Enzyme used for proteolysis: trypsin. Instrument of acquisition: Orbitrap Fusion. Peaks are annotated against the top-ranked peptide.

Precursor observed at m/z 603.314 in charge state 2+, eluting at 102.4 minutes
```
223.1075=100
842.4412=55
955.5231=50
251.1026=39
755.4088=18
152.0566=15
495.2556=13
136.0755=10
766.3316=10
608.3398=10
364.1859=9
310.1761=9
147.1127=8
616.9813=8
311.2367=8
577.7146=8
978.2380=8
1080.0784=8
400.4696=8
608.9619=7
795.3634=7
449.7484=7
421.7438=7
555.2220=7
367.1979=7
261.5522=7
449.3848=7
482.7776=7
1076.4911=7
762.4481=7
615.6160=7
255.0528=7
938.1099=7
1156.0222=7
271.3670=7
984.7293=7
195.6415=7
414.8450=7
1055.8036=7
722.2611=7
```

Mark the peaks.
147.1127: y1 +K
310.1761: y2 +Y
367.1979: y3 +G
495.2556: y4 +Q
608.3398: y5 +L
755.4088: y6 +F
842.4412: y7 +S
955.5231: y8 +L
251.1026: b2 +SY
364.1859: b3 +L
223.1075: a2
136.0755: imm Y

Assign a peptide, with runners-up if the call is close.
SYLSFLQGYK
Estimated confidence: 99%